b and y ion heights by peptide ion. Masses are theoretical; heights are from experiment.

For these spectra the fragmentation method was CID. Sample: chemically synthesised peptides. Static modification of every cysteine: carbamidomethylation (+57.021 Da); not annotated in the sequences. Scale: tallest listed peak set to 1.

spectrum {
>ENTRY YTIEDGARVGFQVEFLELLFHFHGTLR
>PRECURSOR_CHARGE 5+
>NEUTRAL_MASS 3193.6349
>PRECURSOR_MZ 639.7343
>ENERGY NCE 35
|m/z|intensité|attribution|
|:-:|:-:|:-:|
|265.1183|0.167|b2+|
|434.2328|0.111|y7++|
|446.2722|0.111|y4+|
|494.9454|0.111|y12+++|
|507.7670|0.444|y8++|
|543.9682|0.222|y13+++|
|564.3091|0.500|y9++|
|583.3311|0.222|y5+|
|586.9824|0.278|y14+++|
|605.2986|0.167|b11++|
|620.0052|0.167|y15+++|
|620.8511|0.944|y10++|
|622.2719|0.556|b5+|
|669.3279|0.333|b12++|
|685.3724|1.000|y11++|
|718.8621|0.111|b13++|
|730.3995|0.056|y6+|
|741.9144|0.667|y12++|
|750.3304|0.056|b7+|
|763.7441|0.056|y19+++|
|783.3834|0.500|b14++|
|815.4487|1.000|y13++|
|839.4569|0.056|y21+++|
|856.9175|0.278|b15++|
|858.4641|0.111|y22+++|
|867.4584|0.111|y7+|
|879.9699|0.500|y14++|
|896.8063|1.000|y23+++|
|913.4596|0.056|b16++|
|929.5042|0.222|y15++|
|939.8206|0.667|y24+++|
|977.9809|0.111|b17++|
}

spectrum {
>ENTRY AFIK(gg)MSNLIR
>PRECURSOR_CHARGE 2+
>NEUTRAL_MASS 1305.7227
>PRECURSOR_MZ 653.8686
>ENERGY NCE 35
|m/z|intensité|attribution|
|:-:|:-:|:-:|
|219.1128|0.090|b2+|
|288.2030|0.130|y2+|
|332.1969|0.050|b3+|
|401.2871|0.100|y3+|
|488.2738|0.270|y7++|
|515.3300|0.140|y4+|
|544.8159|1.000|y8++|
|566.8128|0.010|b9++|
|574.3348|0.280|b4+|
|602.3621|0.420|y5+|
|618.3501|0.060|y9++|
|705.3752|0.200|b5+|
|733.4025|0.660|y6+|
|792.4073|0.080|b6+|
|906.4502|0.050|b7+|
|975.5404|0.340|y7+|
|1019.5342|0.110|b8+|
|1088.6245|0.060|y8+|
|1132.6183|0.230|b9+|
}

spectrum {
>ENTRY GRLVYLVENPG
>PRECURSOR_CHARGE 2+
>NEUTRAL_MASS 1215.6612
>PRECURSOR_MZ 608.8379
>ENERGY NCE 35
|m/z|intensité|attribution|
|:-:|:-:|:-:|
|173.0921|0.080|y2+|
|287.1350|0.100|y3+|
|416.1776|0.180|y4+|
|426.2823|0.100|b4+|
|465.7740|0.020|b8++|
|515.2460|0.190|y5+|
|522.7955|0.170|b9++|
|571.3218|0.190|b10++|
|580.3271|0.090|y10++|
|589.3456|0.080|b5+|
|628.3301|0.080|y6+|
|702.4297|0.240|b6+|
|791.3934|0.080|y7+|
|801.4981|0.510|b7+|
|930.5407|0.310|b8+|
|1003.5459|0.020|y9+|
|1044.5836|1.000|b9+|
}

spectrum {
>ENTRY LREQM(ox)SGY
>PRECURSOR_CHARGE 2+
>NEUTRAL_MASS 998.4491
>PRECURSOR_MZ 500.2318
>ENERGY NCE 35
|m/z|intensité|attribution|
|:-:|:-:|:-:|
|182.0812|0.573|y1+|
|239.1026|0.320|y2+|
|270.1924|0.213|b2+|
|326.1347|0.267|y3+|
|337.6682|0.027|b5++|
|381.1842|0.040|b6++|
|399.2350|0.067|b3+|
|409.6949|0.560|b7++|
|443.6898|0.067|y7++|
|473.1701|0.213|y4+|
|527.2936|0.227|b4+|
|601.2286|0.040|y5+|
|674.3290|0.586|b5+|
|730.2712|0.173|y6+|
|761.3610|0.493|b6+|
|818.3825|1.000|b7+|
|886.3723|0.027|y7+|
}

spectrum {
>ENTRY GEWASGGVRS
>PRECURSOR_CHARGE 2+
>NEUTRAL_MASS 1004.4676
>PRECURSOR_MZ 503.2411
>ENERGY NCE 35
|m/z|intensité|attribution|
|:-:|:-:|:-:|
|187.0713|0.070|b2+|
|262.1510|0.240|y2+|
|281.6508|0.020|y6++|
|361.2194|0.060|y3+|
|373.1506|0.240|b3+|
|410.2090|0.710|y8++|
|418.2408|0.200|y4+|
|444.1878|0.450|b4+|
|450.7198|1.000|b9++|
|474.7303|0.020|y9++|
|475.2623|0.550|y5+|
|531.2198|0.270|b5+|
|562.2944|0.730|y6+|
|588.2413|0.110|b6+|
|633.3315|0.440|y7+|
|645.2627|0.040|b7+|
|744.3311|0.200|b8+|
|819.4108|0.200|y8+|
|900.4323|0.050|b9+|
}

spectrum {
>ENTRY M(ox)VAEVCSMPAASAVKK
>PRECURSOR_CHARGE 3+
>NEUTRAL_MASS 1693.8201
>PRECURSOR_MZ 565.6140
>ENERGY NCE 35
|m/z|intensité|attribution|
|:-:|:-:|:-:|
|247.1111|0.050|b2+|
|318.1482|0.040|b3+|
|386.2398|0.140|y8++|
|445.3133|0.010|y4+|
|447.1908|0.030|b4+|
|451.7600|0.020|y9++|
|495.2761|0.040|y10++|
|532.3453|0.050|y5+|
|546.2592|0.060|b5+|
|575.2914|0.090|y11++|
|603.3824|0.020|y6+|
|624.8256|0.130|y12++|
|674.4196|0.030|y7+|
|689.3469|0.190|y13++|
|706.2899|0.020|b6+|
|724.8654|1.000|y14++|
|771.4723|0.190|y8+|
|774.3997|0.070|y15++|
|793.3219|0.050|b7+|
|902.5128|0.010|y9+|
|924.3624|0.040|b8+|
}

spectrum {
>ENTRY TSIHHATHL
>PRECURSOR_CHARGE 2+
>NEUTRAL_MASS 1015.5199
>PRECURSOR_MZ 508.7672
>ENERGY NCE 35
|m/z|intensité|attribution|
|:-:|:-:|:-:|
|189.0870|0.053|b2+|
|221.1264|0.018|y4++|
|269.1608|0.281|y2+|
|302.1711|0.018|b3+|
|358.1854|0.421|y6++|
|370.2085|0.175|y3+|
|414.7274|0.421|y7++|
|439.2299|0.333|b4+|
|441.2456|0.193|y4+|
|443.2199|1.000|b8++|
|458.2434|0.193|y8++|
|576.2889|0.158|b5+|
|578.3045|0.456|y5+|
|647.3260|0.105|b6+|
|715.3634|0.404|y6+|
|748.3737|0.211|b7+|
|828.4475|0.053|y7+|
|885.4326|0.018|b8+|
}

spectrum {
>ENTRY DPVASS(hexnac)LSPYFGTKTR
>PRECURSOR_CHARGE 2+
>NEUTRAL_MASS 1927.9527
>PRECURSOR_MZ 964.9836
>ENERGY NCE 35
|m/z|intensité|attribution|
|:-:|:-:|:-:|
|312.1554|0.030|b3+|
|383.1925|0.030|b4+|
|404.2616|0.010|y3+|
|470.2245|0.030|b5+|
|562.3307|0.050|y5+|
|585.3193|0.020|y10++|
|709.3992|0.070|y6+|
|730.3750|0.010|y11++|
|760.3359|0.030|b6+|
|773.8910|0.010|y12++|
|809.4096|0.130|y13++|
|827.4039|0.020|b14++|
|858.9438|0.030|y14++|
|872.4625|0.030|y7+|
|907.4702|1.000|y15++|
|969.5153|0.250|y8+|
|1056.5472|0.370|y9+|
|1057.5048|0.140|b9+|
|1169.6313|0.120|y10+|
|1459.7427|0.030|y11+|
|1546.7748|0.030|y12+|
|1617.8119|0.030|y13+|
}

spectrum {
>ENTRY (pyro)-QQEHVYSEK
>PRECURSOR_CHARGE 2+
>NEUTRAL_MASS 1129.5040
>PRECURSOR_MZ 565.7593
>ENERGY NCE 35
|m/z|intensité|attribution|
|:-:|:-:|:-:|
|240.0979|0.130|b2+|
|276.1554|0.050|y2+|
|303.1375|0.030|b5++|
|363.1874|0.360|y3+|
|369.1405|0.020|b3+|
|381.6927|0.310|y6++|
|384.6692|0.010|b6++|
|428.1852|0.040|b7++|
|446.2140|0.090|y7++|
|492.7065|0.020|b8++|
|506.1994|0.770|b4+|
|510.2433|0.020|y8++|
|526.2507|1.000|y4+|
|605.2678|0.660|b5+|
|625.3192|0.590|y5+|
|762.3781|0.270|y6+|
|768.3311|0.430|b6+|
|855.3632|0.120|b7+|
|891.4207|0.090|y7+|
|984.4058|0.260|b8+|
}

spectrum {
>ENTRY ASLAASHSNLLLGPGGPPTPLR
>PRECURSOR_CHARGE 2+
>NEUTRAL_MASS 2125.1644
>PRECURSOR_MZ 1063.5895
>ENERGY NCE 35
|m/z|intensité|attribution|
|:-:|:-:|:-:|
|385.2558|0.070|y3+|
|414.2347|0.020|b5+|
|486.3035|0.020|y4+|
|501.2667|0.020|b6+|
|531.3087|0.020|y11++|
|533.2880|0.020|b11++|
|583.3562|0.030|y5+|
|587.8508|0.020|y12++|
|589.8300|0.010|b12++|
|618.3408|0.020|b13++|
|638.3256|0.060|b7+|
|644.3928|0.010|y13++|
|680.4090|0.240|y6+|
|695.3779|0.010|b15++|
|723.8886|0.040|b16++|
|725.3577|0.100|b8+|
|737.4304|0.090|y7+|
|744.9303|0.020|y15++|
|772.4150|0.030|b17++|
|794.4519|0.050|y8+|
|813.4597|0.140|y16++|
|820.9414|0.040|b18++|
|839.4006|0.100|b9+|
|856.9758|0.080|y17++|
|871.4652|0.020|b19++|
|891.5047|0.400|y9+|
|892.4943|0.270|y18++|
|919.9916|0.050|b20++|
|928.0129|0.120|y19++|
|948.5261|1.000|y10+|
|952.4847|0.250|b10+|
|976.5336|0.070|b21++|
|984.5549|0.080|y20++|
|1028.0709|0.130|y21++|
|1065.5687|0.030|b11+|
|1174.6942|0.260|y12+|
|1178.6528|0.470|b12+|
|1235.6743|0.260|b13+|
|1287.7783|0.110|y13+|
|1332.7271|0.020|b14+|
|1389.7485|0.040|b15+|
|1401.8213|0.150|y14+|
|1446.7699|0.120|b16+|
|1488.8533|0.200|y15+|
|1543.8228|0.020|b17+|
|1625.9122|0.060|y16+|
|1712.9442|0.050|y17+|
|1741.9232|0.030|b19+|
|1783.9813|0.020|y18+|
|1952.0599|0.030|b21+|
}